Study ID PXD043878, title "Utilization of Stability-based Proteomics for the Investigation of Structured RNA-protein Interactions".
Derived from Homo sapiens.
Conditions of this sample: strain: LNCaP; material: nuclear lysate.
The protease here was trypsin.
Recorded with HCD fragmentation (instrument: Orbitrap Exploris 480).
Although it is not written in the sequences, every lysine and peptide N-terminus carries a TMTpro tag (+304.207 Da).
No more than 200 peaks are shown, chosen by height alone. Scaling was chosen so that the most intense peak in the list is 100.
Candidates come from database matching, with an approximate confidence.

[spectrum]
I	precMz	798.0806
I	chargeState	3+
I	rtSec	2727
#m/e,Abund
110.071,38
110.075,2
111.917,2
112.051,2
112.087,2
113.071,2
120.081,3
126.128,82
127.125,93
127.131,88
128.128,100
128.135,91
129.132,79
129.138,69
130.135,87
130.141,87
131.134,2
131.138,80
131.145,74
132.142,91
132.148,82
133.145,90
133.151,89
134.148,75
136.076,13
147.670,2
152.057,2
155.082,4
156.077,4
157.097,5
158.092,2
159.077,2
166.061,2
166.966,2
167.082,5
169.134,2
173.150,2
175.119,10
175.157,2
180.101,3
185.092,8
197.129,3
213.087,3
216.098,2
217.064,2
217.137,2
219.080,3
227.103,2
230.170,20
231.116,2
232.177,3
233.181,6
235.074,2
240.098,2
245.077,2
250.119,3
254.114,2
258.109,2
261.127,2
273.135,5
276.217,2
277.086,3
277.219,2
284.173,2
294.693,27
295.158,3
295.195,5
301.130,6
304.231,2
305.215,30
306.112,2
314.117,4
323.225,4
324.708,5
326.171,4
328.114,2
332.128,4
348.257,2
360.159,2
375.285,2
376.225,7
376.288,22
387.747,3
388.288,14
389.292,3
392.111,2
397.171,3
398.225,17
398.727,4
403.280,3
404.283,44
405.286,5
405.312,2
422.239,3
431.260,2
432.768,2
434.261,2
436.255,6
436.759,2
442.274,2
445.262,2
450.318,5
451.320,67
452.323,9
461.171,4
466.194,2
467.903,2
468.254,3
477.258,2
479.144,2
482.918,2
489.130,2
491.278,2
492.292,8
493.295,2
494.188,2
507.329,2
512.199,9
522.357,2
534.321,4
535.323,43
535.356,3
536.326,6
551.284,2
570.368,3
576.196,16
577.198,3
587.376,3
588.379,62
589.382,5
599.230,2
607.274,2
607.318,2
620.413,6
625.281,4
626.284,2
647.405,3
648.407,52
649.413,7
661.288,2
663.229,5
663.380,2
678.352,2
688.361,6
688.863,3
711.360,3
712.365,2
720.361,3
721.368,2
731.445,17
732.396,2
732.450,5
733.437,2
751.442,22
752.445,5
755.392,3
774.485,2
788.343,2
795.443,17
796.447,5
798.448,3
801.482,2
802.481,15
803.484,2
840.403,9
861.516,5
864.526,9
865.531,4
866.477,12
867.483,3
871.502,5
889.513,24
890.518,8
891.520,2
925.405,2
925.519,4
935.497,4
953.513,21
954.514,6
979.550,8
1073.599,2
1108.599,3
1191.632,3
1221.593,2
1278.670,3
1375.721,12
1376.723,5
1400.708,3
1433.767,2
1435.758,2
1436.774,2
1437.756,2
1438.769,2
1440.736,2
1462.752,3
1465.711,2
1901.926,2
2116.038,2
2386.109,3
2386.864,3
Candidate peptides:
- VMLM[Oxidation]ASPSM[Oxidation]EDLYHK [99%]
Mods: oxidation on M4 and oxidation on M9; Chemical formula: C92[13C]14H172N20[15N]4O31S3; Theoretical neutral mass: 2391.2134 Da; Explained intensity: 86%; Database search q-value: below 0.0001; Protein: Cell division cycle and apoptosis regulator protein 1 (CCAR1, Q8IX12); Neutral mass: 2391.220 Da
What each peak is:
451.320  y1
588.379  y2
294.693  y2++
751.442  y3
376.225  y3++
864.526  y4
432.768  y4++
979.550  y5
1108.599  y6
720.361  y9++
404.283  b1
535.323  b2
648.407  b3
795.443  b4
866.477  b5
953.513  b6
570.368  y2-H2O
733.437  y3-H2O
1191.632  y7-CH4SO
1278.670  y8-CH4SO
1375.721  y9-CH4SO
688.361  y9-CH4SO++
711.360  y9-H2O++
1462.752  y10-CH4SO
731.445  b4-CH4SO
802.481  b5-CH4SO
889.513  b6-CH4SO
935.497  b6-H2O
1073.599  b8-CH4SO
376.288  a1
507.329  a2
620.413  a3
925.519  a6
157.097  int(SP-CO)
159.077  int(AS)
167.082  int(SP-H2O)
185.092  int(SP)
217.064  int(SM[Oxidation]-H2O)
219.080  int(M[Oxidation]A)
235.074  int(SM[Oxidation])
245.077  int(ED)
261.127  int(LM[Oxidation])
273.135  int(YH-CO)
277.086  int(M[Oxidation]E)
301.130  int(YH)
306.112  int(M[Oxidation]AS)
314.117  int(PSM[Oxidation]-H2O)
332.128  int(PSM[Oxidation])
392.111  int(M[Oxidation]ED)
461.171  int(PSM[Oxidation]E)
479.144  int(SM[Oxidation]ED)
576.196  int(PSM[Oxidation]ED)
110.071  immonium H
136.076  immonium Y
305.215  intact tag
126.128  reporter ion
127.125  reporter ion
127.131  reporter ion
128.128  reporter ion
128.135  reporter ion
129.132  reporter ion
129.138  reporter ion
130.135  reporter ion
130.141  reporter ion
131.134  reporter ion
131.138  reporter ion
131.145  reporter ion
132.142  reporter ion
132.148  reporter ion
133.145  reporter ion
133.151  reporter ion
134.148  reporter ion
295.195  y2++ 13C
405.286  b1 13C
452.323  y1 13C
536.326  b2 13C
577.198  int(PSM[Oxidation]ED) 13C
589.382  y2 13C
649.413  b3 13C
688.863  y9-CH4SO++ 13C
732.450  b4-CH4SO 13C
752.445  y3 13C
796.447  b4 13C
803.484  b5-CH4SO 13C
865.531  y4 13C
867.483  b5 13C
890.518  b6-CH4SO 13C
891.520  b6-CH4SO 13C2
954.514  b6 13C
1376.723  y9-CH4SO 13C